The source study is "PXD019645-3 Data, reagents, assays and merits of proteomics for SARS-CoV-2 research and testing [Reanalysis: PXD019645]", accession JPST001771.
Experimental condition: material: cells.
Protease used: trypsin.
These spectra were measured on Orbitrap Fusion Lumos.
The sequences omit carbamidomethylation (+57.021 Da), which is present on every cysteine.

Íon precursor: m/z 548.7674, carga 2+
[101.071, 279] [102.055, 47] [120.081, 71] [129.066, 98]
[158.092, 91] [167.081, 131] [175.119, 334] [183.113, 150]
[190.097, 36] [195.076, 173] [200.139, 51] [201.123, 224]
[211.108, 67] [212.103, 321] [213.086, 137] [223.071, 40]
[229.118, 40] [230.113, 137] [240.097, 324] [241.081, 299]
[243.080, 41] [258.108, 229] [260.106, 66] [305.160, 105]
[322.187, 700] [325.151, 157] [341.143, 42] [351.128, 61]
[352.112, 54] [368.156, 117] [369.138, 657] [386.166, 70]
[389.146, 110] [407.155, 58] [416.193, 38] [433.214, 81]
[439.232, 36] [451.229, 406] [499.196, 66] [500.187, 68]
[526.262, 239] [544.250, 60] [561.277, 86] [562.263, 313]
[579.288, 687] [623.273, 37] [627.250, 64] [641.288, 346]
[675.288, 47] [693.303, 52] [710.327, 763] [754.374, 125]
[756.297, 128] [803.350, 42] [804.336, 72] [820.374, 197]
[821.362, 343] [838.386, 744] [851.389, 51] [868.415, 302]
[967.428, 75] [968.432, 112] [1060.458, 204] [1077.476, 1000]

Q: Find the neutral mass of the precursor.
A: 1095.520 Da, the result of (m/z minus 1.00728) times 2.

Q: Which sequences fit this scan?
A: EVNLDSYTR
Certainty: near certain, 99%

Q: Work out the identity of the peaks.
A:
* 175.119 = y(1)
* 439.232 = y(3)
* 526.262 = y(4)
* 641.288 = y(5)
* 754.374 = y(6)
* 868.415 = y(7)
* 229.118 = b(2)
* 821.362 = b(7)
* 158.092 = y(1)-NH3
* 623.273 = y(5)-H2O
* 851.389 = y(7)-NH3
* 211.108 = b(2)-H2O
* 325.151 = b(3)-H2O
* 803.350 = b(7)-H2O
* 804.336 = b(7)-NH3
* 102.055 = a(1)
* 201.123 = a(2)

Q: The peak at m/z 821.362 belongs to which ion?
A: m/z 821.362 represents b(7), namely the first 7 residues (EVNLDSY), charge 1+.

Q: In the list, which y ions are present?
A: y1, y3, y4, y5, y6 and y7.

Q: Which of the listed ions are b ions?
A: b2 and b7.

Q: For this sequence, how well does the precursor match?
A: With a calculated m/z of 548.7671, the error comes to +0.5 ppm.